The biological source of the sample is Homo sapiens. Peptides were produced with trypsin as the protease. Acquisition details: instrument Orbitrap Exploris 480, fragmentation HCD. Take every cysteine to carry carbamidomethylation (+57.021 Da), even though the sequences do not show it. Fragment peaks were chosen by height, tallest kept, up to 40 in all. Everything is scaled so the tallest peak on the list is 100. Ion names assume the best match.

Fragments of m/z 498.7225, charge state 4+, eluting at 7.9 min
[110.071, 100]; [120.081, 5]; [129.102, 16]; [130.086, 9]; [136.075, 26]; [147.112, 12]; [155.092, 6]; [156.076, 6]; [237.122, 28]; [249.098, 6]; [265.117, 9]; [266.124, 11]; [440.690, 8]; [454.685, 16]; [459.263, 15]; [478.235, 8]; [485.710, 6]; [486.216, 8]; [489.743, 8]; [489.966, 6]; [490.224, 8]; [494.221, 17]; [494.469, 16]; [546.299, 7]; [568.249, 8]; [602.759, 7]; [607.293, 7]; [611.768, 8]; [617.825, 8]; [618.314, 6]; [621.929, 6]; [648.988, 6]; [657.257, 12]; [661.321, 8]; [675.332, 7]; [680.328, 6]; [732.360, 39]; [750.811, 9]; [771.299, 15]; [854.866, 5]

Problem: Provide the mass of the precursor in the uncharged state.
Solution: 1990.861 Da, which is the difference m/z − 1.00728 multiplied by 4.

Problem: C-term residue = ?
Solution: Lysine (K).

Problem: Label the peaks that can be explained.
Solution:
147.11  y1
607.29  y5
486.22  y8²⁺
266.12  b2
657.26  b5
771.30  b6
454.69  b7²⁺
568.25  b9²⁺
611.77  b10²⁺
750.81  b12²⁺
854.87  b14²⁺
129.10  y1-H2O
130.09  y1-NH3
249.10  b2-NH3
602.76  b10-H2O²⁺
494.22  precursor-H2O⁴⁺
494.47  precursor-NH3⁴⁺
110.07  imm H
120.08  imm F
136.08  imm Y

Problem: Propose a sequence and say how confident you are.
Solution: HQEFDNHINSYDHAHK (confidence 0.99)

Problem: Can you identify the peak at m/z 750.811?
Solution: m/z 750.811 is assigned as b12²⁺, that is, the first 12 residues (HQEFDNHINSYD), charge 2+.

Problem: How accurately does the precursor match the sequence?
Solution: Taking 498.7240 as the calculated m/z, the error equals -3.1 ppm.